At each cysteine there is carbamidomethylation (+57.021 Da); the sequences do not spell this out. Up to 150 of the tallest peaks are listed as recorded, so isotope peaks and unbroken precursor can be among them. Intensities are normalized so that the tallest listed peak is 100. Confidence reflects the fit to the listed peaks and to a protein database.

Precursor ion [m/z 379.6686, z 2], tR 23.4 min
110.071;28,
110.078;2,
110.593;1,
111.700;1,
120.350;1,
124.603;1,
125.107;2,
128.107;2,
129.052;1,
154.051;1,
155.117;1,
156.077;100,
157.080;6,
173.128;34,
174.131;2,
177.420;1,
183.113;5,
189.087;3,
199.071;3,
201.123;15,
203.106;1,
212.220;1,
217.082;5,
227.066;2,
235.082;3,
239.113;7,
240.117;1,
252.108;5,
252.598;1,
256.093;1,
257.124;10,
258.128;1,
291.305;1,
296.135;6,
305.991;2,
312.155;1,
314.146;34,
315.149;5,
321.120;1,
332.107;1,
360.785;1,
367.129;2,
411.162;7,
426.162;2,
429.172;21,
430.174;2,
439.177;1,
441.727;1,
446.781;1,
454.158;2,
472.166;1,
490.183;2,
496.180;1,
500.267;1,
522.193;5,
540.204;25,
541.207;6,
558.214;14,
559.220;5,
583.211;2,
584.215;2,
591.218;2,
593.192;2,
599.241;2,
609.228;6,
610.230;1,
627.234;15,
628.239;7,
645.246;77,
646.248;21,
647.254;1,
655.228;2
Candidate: ISEDGTH
Confidence: very strong
Molecular formula: C30H47N9O14
Theoretical neutral mass: 757.3242 Da
Bonds covered: 6 of 6
From protein: Tumor necrosis factor ligand superfamily member 11 (TNFSF11, O14788)
Peaks accounted for: imm H = 110.071, y1 = 156.077, y1 isotope = 157.080, a2 = 173.128, a2 isotope = 174.131, b2-H2O = 183.113, int(SE-CO) = 189.087, int(SE-H2O) = 199.071, b2 = 201.123, int(SE) = 217.082, y2-H2O = 239.113, y2-H2O isotope = 240.117, y2 = 257.124, y2 isotope = 258.128, y3-H2O = 296.135, b3-H2O = 312.155, y3 = 314.146, y3 isotope = 315.149, int(SED) = 332.107, y4-H2O = 411.162, y4 = 429.172, y4 isotope = 430.174, y5-H2O = 540.204, y5-H2O isotope = 541.207, y5 = 558.214, y5 isotope = 559.220, y6-H2O = 627.234, y6-H2O isotope = 628.239, y6 = 645.246, y6 isotope = 646.248, y6 2nd isotope = 647.254

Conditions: organism=Homo sapiens. The spectra were recorded with HCD fragmentation.